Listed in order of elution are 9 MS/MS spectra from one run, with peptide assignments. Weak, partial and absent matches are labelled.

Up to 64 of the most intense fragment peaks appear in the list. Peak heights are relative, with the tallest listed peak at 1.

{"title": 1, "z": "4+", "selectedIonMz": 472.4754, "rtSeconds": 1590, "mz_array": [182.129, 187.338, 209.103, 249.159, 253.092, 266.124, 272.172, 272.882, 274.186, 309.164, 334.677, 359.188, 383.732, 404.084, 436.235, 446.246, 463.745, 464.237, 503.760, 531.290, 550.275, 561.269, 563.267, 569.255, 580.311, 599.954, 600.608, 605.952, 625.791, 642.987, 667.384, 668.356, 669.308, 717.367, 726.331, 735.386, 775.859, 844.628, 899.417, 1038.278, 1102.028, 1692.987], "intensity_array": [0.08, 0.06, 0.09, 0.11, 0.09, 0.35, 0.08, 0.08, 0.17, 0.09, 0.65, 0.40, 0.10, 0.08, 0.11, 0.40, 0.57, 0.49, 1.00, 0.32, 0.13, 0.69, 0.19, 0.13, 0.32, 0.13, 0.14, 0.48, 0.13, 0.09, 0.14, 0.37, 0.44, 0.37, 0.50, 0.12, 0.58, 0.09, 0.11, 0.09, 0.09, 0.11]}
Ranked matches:
* AGAHVNSEDDRTSC[+57.0215]IVR (firm)
Modifications: carbamidomethylation on C14 | Source protein: Ankyrin repeat domain-containing protein 50 (ANKRD50, Q9ULJ7)
Peaks accounted for:
- y8^2, 503.760
- y9^2, 561.269
- y13^2, 775.859
- y12^2, 726.331
- y16^3, 605.952
- y11^2, 669.308
- y7^2, 446.246
- y6-H2O^2, 359.188
- y6-H2O, 717.367
- internal GAH, 266.124
- y14^3, 563.267
- y2, 274.186
- b6, 550.275
- y10^2, 625.791
- y6, 735.386
- y16-H2O^2, 899.417
- b5, 436.235
- internal AH, 209.103

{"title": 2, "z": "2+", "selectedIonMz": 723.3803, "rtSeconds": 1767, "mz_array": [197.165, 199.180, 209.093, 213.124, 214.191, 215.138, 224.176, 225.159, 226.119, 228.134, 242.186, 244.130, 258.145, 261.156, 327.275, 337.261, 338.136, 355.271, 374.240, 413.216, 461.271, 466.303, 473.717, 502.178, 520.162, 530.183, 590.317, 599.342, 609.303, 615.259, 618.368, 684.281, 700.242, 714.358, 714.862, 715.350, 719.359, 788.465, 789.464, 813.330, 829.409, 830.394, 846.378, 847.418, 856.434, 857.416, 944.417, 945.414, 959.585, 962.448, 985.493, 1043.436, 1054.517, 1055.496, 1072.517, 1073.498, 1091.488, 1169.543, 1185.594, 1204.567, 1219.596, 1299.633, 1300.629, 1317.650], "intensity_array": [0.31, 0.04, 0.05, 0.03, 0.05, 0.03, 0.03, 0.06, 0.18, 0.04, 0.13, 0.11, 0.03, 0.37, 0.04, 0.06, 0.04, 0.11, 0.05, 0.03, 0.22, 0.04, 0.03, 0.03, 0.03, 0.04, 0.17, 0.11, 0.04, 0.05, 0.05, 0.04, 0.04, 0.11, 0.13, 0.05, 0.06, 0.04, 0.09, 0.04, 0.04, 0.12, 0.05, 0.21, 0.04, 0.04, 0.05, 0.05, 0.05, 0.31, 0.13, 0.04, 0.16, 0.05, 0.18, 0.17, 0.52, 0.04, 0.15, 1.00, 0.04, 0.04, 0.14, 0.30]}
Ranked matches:
* KIIEDQQ[+0.9840]ESLNK (firm)
Modifications: deamidation on Q7 | Source protein: Lupus La protein (SSB, P05455)
Peaks accounted for:
- y10, 1204.567
- y9, 1091.488
- y2, 261.156
- y8, 962.448
- y11, 1317.650
- y4, 461.271
- y7, 847.418
- b9, 1072.517
- y5, 590.317
- b9-H2O, 1054.517
- b10, 1185.594
- y11-NH3, 1300.629
- prec-NH3^2, 714.862
- b2, 242.186
- b8, 985.493
- y7-NH3, 830.394
- y2-NH3, 244.130
- b3, 355.271
- b5, 599.342
- b2-NH3, 225.159
- b3-H2O, 337.261
- y6, 719.359
- a2, 214.191
- b9-NH3, 1055.496
- y8-NH3, 945.414
- y3, 374.240
- b11, 1299.633
- b7, 856.434
- b4-H2O, 466.303
- y7-H2O, 829.409
- a3, 327.275
- internal LN, 228.134
- internal EDQQ[+0.9840], 502.178
- b2-H2O, 224.176

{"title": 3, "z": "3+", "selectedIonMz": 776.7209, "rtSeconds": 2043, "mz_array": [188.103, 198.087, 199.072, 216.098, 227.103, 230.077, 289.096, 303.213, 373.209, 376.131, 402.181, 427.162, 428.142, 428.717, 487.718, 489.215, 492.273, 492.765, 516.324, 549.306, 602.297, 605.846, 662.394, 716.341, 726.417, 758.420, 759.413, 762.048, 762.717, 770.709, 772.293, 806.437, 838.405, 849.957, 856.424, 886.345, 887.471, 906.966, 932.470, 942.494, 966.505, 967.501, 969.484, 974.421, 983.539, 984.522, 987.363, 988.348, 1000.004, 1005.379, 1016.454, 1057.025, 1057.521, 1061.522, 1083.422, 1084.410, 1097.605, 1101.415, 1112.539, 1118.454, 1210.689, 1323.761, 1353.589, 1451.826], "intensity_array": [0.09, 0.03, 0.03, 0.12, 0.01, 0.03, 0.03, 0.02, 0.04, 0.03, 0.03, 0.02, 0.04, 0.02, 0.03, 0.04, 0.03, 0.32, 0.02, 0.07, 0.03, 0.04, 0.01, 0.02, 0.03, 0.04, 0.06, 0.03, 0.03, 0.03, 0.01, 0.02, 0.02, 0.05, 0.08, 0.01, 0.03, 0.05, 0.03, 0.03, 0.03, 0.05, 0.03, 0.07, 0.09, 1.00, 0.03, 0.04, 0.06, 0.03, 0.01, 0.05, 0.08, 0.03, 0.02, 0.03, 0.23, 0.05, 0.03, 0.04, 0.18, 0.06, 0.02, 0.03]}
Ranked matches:
* NTNDANSC[+57.0215]QIIIPQNQ[+0.9840]VNRK (tentative)
* NTNDANSC[+57.0215]QIIIPQN[+0.9840]QVNRK (tentative)
* NTNDANSC[+57.0215]QIIIPQ[+0.9840]NQVNRK (speculative)
Peaks accounted for (first sequence):
- y8, 984.522
- y8^2, 492.765
- y9, 1097.605
- y10, 1210.689
- b2, 216.098
- a2, 188.103
- y18^2 M+1, 1057.521
- y9^2, 549.306
- y17^2, 1000.004
- y6, 759.413
- y11, 1323.761
- y8-NH3, 967.501
- b10-NH3, 1101.415
- y18^2, 1057.025
- y14^2, 849.957
- y15^2, 906.966
- internal SC[+57.0215]QI, 489.215
- b10, 1118.454
- b9-NH3, 988.348
- y10^2, 605.846
- b4-NH3, 428.142
- y16^2, 942.494
- b9, 1005.379
- internal SC[+57.0215]Q, 376.131
- y7, 887.471
- b2-H2O, 198.087
- b9-H2O, 987.363
- internal C[+57.0215]Q, 289.096
- b2-NH3, 199.072
- internal C[+57.0215]QI, 402.181
- internal ND, 230.077
- y12, 1451.826
- prec-H2O^3, 770.709
- y12^2, 726.417
- y2, 303.213
- y13^2, 806.437
- y4, 516.324
- b4-H2O, 427.162
- y11^2, 662.394

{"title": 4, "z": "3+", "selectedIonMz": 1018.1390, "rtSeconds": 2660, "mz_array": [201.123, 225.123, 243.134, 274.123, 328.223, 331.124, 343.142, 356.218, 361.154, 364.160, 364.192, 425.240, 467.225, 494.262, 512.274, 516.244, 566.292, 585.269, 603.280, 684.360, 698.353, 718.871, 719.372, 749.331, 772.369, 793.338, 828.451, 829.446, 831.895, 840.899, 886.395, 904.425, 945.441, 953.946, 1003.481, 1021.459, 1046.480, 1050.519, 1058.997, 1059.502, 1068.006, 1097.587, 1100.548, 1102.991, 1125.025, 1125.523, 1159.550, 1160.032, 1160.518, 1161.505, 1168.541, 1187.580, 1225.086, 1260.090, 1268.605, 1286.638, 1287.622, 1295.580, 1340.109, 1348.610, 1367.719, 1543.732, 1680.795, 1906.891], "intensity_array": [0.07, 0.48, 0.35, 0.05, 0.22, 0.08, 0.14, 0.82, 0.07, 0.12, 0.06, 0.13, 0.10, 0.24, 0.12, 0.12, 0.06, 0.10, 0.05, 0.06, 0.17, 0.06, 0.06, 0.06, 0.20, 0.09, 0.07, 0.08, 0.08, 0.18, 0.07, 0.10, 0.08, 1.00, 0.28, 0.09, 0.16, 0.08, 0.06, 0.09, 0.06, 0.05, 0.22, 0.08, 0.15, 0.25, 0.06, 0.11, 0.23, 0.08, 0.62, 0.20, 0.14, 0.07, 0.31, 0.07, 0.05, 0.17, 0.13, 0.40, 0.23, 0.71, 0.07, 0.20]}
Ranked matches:
* [+43.0058]-SLIC[+57.0215]SISNEVPEHPC[+57.0215]VSPVSNHVYER (good)
Modifications: carbamylation on the N-terminus, carbamidomethylation on C4 and carbamidomethylation on C15 | Source protein: Pre-mRNA-processing factor 19 (PRPF19, Q9UMS4)
Peaks accounted for:
- y16^2, 953.946
- y13, 1543.732
- y20^2, 1168.541
- y23^2, 1348.610
- y22^2, 1268.605
- y19^2 M+1, 1125.523
- y9, 1100.548
- y10, 1187.580
- y13^2, 772.369
- y16, 1906.891
- y14^2, 840.899
- y19^2, 1125.025
- internal IC[+57.0215]S-H2O, 343.142
- y21^2, 1225.086
- y23-NH3^2, 1340.109
- internal PEH, 364.160
- y20-NH3^2, 1160.032
- y7, 904.425
- y3, 467.225
- y18-H2O^2 M+1, 1059.502
- y16-NH3^2, 945.441
- y14-H2O^2, 831.895
- internal SNE, 331.124
- internal SI, 201.123
- y11, 1286.638
- y14, 1680.795
- internal IC[+57.0215]S, 361.154
- y22-NH3^2, 1260.090
- y18^2, 1068.006
- y18-H2O^2, 1058.997
- y4, 566.292
- internal IC[+57.0215], 274.123

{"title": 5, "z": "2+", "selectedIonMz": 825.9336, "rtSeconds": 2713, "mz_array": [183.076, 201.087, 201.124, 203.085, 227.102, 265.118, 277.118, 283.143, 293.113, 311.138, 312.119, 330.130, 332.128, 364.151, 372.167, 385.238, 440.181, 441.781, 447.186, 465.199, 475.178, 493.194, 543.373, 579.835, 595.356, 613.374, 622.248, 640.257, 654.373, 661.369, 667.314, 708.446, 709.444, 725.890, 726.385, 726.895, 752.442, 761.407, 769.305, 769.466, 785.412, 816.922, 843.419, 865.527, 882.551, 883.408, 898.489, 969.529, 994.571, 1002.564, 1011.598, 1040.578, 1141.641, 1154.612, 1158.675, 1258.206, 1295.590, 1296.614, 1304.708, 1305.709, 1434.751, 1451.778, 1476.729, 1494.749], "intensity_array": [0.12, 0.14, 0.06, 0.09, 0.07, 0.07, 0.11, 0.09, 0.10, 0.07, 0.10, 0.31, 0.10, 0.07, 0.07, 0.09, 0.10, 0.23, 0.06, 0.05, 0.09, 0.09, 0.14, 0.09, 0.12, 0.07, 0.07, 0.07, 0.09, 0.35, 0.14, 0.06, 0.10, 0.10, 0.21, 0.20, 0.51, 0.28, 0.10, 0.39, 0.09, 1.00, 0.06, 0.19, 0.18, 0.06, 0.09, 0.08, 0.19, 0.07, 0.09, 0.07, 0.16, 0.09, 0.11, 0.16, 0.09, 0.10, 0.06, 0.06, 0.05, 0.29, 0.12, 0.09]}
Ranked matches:
* EAEYFELPELVRR (firm)
Modifications: none | Source protein: BTB/POZ domain-containing protein KCTD12 (KCTD12, Q96CX2)
Peaks accounted for:
- prec-H2O^2, 816.922
- y6-NH3, 752.442
- y6, 769.466
- y10^2, 661.369
- b3, 330.130
- y12^2, 761.407
- y7^2, 441.781
- y7-NH3, 865.527
- y8-NH3, 994.571
- y7, 882.551
- y9-NH3, 1141.641
- b2, 201.087
- y4, 543.373
- internal PELVR, 595.356
- b12, 1476.729
- b2-H2O, 183.076
- internal FE, 277.118
- y9, 1158.675
- b6, 769.305
- b3-H2O, 312.119
- internal EYF, 440.181
- y11^2, 725.890
- internal EY, 293.113
- y6^2, 385.238
- y9^2, 579.835
- y8, 1011.598
- b4-H2O, 475.178
- b4, 493.194
- internal YF-CO, 283.143
- b5-H2O, 622.248
- internal YF, 311.138
- internal PE, 227.102
- internal AEY, 364.151
- b5, 640.257
- internal EY-CO, 265.118
- y10-NH3 M+1, 1305.709
- y10-NH3, 1304.708
- a4, 465.199

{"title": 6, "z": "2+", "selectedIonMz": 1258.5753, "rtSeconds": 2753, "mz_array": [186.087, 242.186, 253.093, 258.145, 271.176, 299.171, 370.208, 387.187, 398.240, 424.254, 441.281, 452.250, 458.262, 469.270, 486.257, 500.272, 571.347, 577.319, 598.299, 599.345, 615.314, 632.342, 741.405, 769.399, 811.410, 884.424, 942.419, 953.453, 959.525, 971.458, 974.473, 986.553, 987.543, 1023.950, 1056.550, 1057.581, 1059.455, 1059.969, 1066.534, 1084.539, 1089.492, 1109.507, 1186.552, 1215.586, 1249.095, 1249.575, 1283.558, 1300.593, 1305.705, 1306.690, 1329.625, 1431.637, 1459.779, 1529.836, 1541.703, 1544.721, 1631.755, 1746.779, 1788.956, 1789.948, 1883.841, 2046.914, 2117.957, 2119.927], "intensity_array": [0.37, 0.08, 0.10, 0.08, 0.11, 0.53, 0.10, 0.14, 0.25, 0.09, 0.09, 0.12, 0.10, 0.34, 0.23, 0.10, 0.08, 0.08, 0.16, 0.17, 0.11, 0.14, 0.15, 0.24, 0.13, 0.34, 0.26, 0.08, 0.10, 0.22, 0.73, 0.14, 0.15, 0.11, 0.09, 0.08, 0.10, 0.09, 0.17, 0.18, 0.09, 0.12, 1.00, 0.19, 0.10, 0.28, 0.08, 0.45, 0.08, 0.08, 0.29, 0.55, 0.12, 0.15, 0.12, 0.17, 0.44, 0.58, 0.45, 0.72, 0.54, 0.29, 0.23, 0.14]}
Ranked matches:
* ANIVAYHDSIMNPDYNVEFFR via the M+1 peak (good)
Modifications: none | Source protein: SUMO-activating enzyme subunit 2 (UBA2, Q9UBT2)
Peaks accounted for:
- y9, 1186.552
- y7, 974.473
- y14, 1746.779
- y11, 1431.637
- y15, 1883.841
- b3, 299.171
- y10, 1300.593
- y13, 1631.755
- b2, 186.087
- b8, 884.424
- b12, 1329.625
- b18, 2046.914
- prec-NH3^2, 1249.575
- y15^2, 942.419
- b4, 398.240
- b7, 769.399
- y17, 2117.957
- b9, 971.458
- b11, 1215.586
- b10, 1084.539
- y12, 1544.721
- b10-H2O, 1066.534
- y4, 598.299
- a7, 741.405
- b6, 632.342
- y6, 811.410
- b5-NH3, 452.250
- b14, 1541.703
- b6-NH3, 615.314
- a3, 271.176
- internal HD, 253.093
- prec-H2O^2, 1249.095
- y8, 1089.492
- a10, 1056.550
- y10-NH3, 1283.558
- b9-H2O, 953.453

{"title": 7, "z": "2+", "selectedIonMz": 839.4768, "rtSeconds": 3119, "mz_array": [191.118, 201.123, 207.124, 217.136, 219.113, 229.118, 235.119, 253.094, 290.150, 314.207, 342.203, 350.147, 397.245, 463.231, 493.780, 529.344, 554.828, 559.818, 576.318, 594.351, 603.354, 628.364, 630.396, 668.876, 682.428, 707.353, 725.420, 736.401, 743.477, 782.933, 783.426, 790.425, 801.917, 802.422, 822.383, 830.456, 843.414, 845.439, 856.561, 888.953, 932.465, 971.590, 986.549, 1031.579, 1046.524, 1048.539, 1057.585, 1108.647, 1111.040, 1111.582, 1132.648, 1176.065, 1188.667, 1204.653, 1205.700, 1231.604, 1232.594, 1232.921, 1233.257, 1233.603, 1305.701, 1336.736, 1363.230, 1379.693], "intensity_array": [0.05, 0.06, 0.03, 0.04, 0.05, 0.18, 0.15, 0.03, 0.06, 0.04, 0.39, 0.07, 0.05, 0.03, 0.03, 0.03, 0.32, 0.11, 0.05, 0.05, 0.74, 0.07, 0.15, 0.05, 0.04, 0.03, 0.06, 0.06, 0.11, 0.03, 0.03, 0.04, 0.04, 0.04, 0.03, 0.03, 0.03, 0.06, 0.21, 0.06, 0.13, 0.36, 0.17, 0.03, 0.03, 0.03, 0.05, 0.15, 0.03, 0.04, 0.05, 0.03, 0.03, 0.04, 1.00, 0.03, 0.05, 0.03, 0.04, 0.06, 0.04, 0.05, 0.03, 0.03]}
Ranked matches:
* IDLMPHDLITQLLR (firm)
Modifications: none | Source protein: Gamma-tubulin complex component 2 (TUBGCP2, Q9BSJ2)
Peaks accounted for:
- y10, 1205.700
- y10^2, 603.354
- b3, 342.203
- y8, 971.590
- y9^2, 554.828
- y7, 856.561
- b2, 229.118
- y5, 630.396
- internal PH, 235.119
- y9, 1108.647
- y6, 743.477
- internal PHD, 350.147
- a2, 201.123
- y12^2, 725.420
- y10-H2O^2, 594.351
- internal PHDLI, 576.318
- y11, 1336.736
- y11^2, 668.876
- a3, 314.207
- internal PHDL, 463.231
- b7, 822.383
- internal HD, 253.094
- b9, 1048.539
- y10-NH3, 1188.667
- internal PH-CO, 207.124
- y4, 529.344
- b6, 707.353
- y13^2, 782.933

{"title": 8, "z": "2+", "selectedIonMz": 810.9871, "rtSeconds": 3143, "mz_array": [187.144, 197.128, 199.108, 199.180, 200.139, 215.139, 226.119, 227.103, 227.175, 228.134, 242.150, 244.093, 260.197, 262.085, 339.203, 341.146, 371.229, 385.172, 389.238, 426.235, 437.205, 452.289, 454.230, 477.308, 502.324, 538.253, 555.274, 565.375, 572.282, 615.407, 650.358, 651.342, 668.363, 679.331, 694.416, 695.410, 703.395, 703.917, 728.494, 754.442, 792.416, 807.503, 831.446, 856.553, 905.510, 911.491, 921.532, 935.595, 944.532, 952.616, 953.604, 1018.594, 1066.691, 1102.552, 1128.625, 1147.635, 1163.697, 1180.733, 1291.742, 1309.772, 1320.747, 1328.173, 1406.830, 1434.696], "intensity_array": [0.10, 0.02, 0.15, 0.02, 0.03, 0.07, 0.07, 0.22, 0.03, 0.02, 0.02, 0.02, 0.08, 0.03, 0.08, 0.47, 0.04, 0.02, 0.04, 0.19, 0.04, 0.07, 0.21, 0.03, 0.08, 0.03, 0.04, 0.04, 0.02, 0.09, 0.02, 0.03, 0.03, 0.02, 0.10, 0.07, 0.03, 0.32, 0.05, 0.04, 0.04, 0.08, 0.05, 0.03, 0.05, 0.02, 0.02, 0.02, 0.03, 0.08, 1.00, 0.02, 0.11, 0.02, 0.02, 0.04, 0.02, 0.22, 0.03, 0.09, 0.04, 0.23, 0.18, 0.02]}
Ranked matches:
* ITPENLPQILLQ[+0.9840]LK (firm)
Modifications: deamidation on Q12 | Source protein: Matrin-3 (MATR3, P43243)
Peaks accounted for:
- y8, 953.604
- internal PEN, 341.146
- y12^2, 703.917
- y10, 1180.733
- internal PE, 227.103
- internal PENL, 454.230
- y12, 1406.830
- internal TP, 199.108
- y9, 1066.691
- internal PQILLQ[+0.9840], 694.416
- a2, 187.144
- y11, 1309.772
- y5, 615.407
- y2, 260.197
- internal LPQ, 339.203
- y4, 502.324
- internal PQ, 226.119
- y12-NH3^2, 695.410
- internal LPQI, 452.289
- b2, 215.139
- y6, 728.494
- internal PQILL, 565.375
- y3-H2O, 371.229
- b5, 555.274
- y3, 389.238
- y13^2, 754.442
- y8^2, 477.308
- y7, 856.553
- internal IL, 227.175
- b6-NH3, 651.342
- b5-NH3, 538.253
- b6, 668.363
- internal NL-CO, 200.139
- internal NL, 228.134
- internal IL-CO, 199.180
- b6-H2O, 650.358
- internal QI, 242.150
- b2-H2O, 197.128
- y10-NH3, 1163.697
- internal EN, 244.093

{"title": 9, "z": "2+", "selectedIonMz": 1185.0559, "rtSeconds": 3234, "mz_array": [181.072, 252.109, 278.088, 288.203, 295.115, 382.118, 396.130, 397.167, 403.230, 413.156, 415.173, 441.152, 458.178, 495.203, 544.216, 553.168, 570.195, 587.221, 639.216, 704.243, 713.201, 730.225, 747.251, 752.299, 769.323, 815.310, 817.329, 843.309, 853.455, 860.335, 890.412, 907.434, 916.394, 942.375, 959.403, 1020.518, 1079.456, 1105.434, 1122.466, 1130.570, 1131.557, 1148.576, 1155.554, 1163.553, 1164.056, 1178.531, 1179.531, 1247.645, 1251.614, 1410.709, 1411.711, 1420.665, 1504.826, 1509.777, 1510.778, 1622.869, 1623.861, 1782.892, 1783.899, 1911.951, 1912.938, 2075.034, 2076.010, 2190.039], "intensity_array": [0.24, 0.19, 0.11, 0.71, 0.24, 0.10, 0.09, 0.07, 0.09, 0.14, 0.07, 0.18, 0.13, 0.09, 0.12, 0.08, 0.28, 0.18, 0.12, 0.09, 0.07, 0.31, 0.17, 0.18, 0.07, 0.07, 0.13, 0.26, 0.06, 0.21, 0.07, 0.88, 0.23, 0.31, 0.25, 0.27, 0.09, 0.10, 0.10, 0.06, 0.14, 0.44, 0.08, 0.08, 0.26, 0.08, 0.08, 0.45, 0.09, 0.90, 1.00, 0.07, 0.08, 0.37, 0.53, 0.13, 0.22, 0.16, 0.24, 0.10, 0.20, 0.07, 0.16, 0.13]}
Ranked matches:
* [+43.0058]-HNYEC[+57.0215]LVYVQLPFMEDLR (firm)
Modifications: carbamylation on the N-terminus and carbamidomethylation on C5 | Source protein: X-ray repair cross-complementing protein 5 (XRCC5, P13010)
Peaks accounted for:
- y11 M+1, 1411.711
- y11, 1410.709
- y7, 907.434
- y2, 288.203
- y12 M+1, 1510.778
- y10, 1247.645
- y9, 1148.576
- y12, 1509.777
- b5-NH3, 730.225
- b7-NH3, 942.375
- b4-NH3, 570.195
- y8, 1020.518
- b6-NH3, 843.309
- b7, 959.403
- b2, 295.115
- y14 M+1, 1783.899
- b1, 181.072
- y13 M+1, 1623.861
- b6, 860.335
- b4, 587.221
- b3-NH3, 441.152
- b5, 747.251
- y14, 1782.892
- y9-NH3, 1131.557
- y13, 1622.869
- b3, 458.178
- b2-NH3, 278.088
- b8-NH3, 1105.434
- y15, 1911.951
- b8, 1122.466
- y3, 403.230
- y7-NH3, 890.412
- y9-H2O, 1130.570

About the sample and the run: The sample material stems from Homo sapiens. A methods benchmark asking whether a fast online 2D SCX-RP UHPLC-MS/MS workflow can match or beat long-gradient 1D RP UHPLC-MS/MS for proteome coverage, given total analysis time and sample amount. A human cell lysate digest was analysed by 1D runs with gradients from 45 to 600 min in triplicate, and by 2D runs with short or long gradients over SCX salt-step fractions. Digestion enzyme: trypsin. The method of fragmentation was HCD.